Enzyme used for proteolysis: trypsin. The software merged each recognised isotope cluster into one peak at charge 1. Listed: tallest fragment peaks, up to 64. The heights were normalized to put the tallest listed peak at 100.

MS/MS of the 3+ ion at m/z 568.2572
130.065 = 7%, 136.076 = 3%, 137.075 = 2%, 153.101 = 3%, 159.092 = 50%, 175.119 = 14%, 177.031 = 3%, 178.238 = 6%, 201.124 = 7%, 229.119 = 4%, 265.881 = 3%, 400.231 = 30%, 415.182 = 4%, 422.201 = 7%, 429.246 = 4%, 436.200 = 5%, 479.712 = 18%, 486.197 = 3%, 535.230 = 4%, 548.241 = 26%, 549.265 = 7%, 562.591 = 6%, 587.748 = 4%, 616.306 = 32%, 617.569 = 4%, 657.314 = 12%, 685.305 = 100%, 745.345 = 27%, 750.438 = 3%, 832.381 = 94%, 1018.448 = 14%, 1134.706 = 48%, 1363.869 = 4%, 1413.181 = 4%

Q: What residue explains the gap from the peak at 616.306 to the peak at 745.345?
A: The observed gap, 129.039, agrees with the residue mass of glutamate (E), 129.043.

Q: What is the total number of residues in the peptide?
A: A total of 13 residues.

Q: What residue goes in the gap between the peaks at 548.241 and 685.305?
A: Gap of 137.064 observed, consistent with residue mass 137.059 for histidine (H).

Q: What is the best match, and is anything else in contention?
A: DRFEHWSESEPQR
Estimated probability: 99%
Other possibilities: none in contention

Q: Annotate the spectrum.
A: y1 175.119, y3 400.231, y5 616.306, y6 745.345, y7 832.381, y8 1018.448, b4 548.241, b5 685.305, b6^2+ 436.200, b7^2+ 479.712, b9^2+ 587.748, b8-H2O^2+ 535.230, a5 657.314, parent-NH3^3+ 562.591, imm(W) 159.092

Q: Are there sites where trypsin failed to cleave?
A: The count is 1, after R2.